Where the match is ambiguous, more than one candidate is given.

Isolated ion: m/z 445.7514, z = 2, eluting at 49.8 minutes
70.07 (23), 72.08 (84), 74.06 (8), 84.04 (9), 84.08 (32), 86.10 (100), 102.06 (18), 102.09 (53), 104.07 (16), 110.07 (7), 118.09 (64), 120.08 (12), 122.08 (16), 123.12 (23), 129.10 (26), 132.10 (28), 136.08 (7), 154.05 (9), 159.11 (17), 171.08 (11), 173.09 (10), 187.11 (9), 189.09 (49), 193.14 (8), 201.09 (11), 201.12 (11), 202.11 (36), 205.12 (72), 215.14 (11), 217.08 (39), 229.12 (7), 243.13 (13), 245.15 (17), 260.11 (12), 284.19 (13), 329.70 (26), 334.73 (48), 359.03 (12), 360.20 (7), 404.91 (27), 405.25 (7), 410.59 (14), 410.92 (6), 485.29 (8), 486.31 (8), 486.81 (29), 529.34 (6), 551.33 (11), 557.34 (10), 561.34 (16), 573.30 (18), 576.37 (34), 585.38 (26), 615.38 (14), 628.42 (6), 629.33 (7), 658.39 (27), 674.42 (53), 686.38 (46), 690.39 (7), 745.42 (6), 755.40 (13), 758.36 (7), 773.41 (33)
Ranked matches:
  SEIRSISV [95%]
Modifications: none
Intensity explained: 49%
Bond coverage: 5 of 7
Protein match: E3 ubiquitin-protein ligase HUWE1 (HUWE1, Q7Z6Z7)
Taxon: Homo sapiens
Measured neutral mass: 889.488 Da
Stretches of unproven order: S1-E2, R4-S5
Fragment annotation:
70.07 23 unknown
72.08 84 Imm-V
74.06 8 unknown
84.04 9 Imm-E-H2O
84.08 32 unknown
86.10 100 Imm-L/I
102.06 18 Imm-E
102.09 53 unknown
104.07 16 unknown
110.07 7 unknown
118.09 64 y1
120.08 12 unknown
122.08 16 unknown
123.12 23 unknown
129.10 26 unknown
132.10 28 unknown
136.08 7 unknown
154.05 9 unknown
159.11 17 unknown
171.08 11 unknown
173.09 10 unknown
187.11 9 y2-H2O
189.09 49 a2
193.14 8 unknown
201.09 11 unknown
201.12 11 internal-SI
202.11 36 unknown
205.12 72 y2
215.14 11 internal-EI-CO
217.08 39 b2
229.12 7 unknown
243.13 13 internal-EI
245.15 17 unknown
260.11 12 unknown
284.19 13 unknown
329.70 26 unknown
334.73 48 unknown
359.03 12 unknown
360.20 7 unknown
404.91 27 unknown
405.25 7 unknown
410.59 14 unknown
410.92 6 unknown
485.29 8 unknown
486.31 8 unknown
486.81 29 unknown
529.34 6 unknown
551.33 11 unknown
557.34 10 unknown
561.34 16 y5
573.30 18 b5
576.37 34 unknown
585.38 26 unknown
615.38 14 unknown
628.42 6 unknown
629.33 7 unknown
658.39 27 a6
674.42 53 y6
686.38 46 b6
690.39 7 unknown
745.42 6 a7
755.40 13 b7-H2O
758.36 7 unknown
773.41 33 b7

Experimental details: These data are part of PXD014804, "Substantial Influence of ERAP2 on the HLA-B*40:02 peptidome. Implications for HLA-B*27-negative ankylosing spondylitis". The specimen is from Homo sapiens. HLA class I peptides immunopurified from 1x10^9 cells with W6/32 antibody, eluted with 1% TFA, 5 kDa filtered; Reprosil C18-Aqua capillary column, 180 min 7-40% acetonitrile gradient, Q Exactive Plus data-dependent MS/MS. Recorded for this sample: strain: HMy2.C1R transfected with HLA-B*40:02; material: B lymphoblastoid cells; extract: HLA class I-bound peptides (W6/32 immunoaffinity, acid elution). No protease step here; the peptides were measured undigested. Spectra were acquired by HCD fragmentation.